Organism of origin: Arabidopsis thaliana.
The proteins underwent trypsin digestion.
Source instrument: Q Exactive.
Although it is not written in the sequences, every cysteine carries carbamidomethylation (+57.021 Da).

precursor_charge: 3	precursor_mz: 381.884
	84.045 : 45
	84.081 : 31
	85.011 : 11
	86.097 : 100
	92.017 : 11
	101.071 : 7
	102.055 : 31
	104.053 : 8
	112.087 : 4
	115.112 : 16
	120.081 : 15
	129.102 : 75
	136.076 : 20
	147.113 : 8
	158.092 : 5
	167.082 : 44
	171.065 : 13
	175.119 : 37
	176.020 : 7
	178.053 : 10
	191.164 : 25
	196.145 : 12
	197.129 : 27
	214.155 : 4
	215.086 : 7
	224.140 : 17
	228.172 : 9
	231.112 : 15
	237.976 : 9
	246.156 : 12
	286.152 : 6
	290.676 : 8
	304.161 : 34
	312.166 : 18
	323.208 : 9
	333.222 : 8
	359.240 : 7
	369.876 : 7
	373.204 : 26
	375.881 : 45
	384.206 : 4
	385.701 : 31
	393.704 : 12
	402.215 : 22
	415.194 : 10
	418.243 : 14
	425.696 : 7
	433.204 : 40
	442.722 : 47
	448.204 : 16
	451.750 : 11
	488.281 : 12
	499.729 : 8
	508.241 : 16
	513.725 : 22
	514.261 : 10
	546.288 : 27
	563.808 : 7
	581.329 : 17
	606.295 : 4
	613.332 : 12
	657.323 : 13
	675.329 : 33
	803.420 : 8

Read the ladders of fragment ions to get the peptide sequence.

Taking the precursor at m/z 381.884 with its charge of 3+, we get a neutral mass of 1142.630 Da.

We read the y series from the C-terminus, starting from water plus a proton (19.018):
y1 175.119: +156.101 = R
y2 304.161: +129.042 = E
y3 433.204: +129.043 = E
y4 546.288: +113.084 = L/I
y5 675.329: +129.041 = E
y6 803.420: +128.091 = K
From the last y ion up to MH+: 340.22 = a gap, left open

So far the sequence reads [340.22]KELEER, with masses in place of the unread parts. Leu and Ile weigh the same, so both are written L.

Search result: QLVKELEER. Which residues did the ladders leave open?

340.22 = QLV (calculated 340.211)
Total: 1142.630 Da calculated, 1142.630 Da from the precursor.

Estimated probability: 99%
Assigned peaks: {"175.119": "y_1", "304.161": "y_2", "433.204": "y_3", "546.288": "y_4", "675.329": "y_5", "803.420": "y_6", "402.215": "y_6^2", "451.750": "y_7^2", "158.092": "y_1-NH3", "286.152": "y_2-H2O", "415.194": "y_3-H2O", "657.323": "y_5-H2O", "393.704": "y_6-NH3^2", "224.140": "b_2-H2O", "323.208": "b_3-H2O", "581.329": "b_5-NH3", "290.676": "b_5-H2O^2", "101.071": "a_1", "214.155": "a_2", "375.881": "prec-H2O^3", "84.045": "imm E-H2O", "84.081": "imm K-NH3", "86.097": "imm L/I", "102.055": "imm E", "112.087": "imm R-NH3"}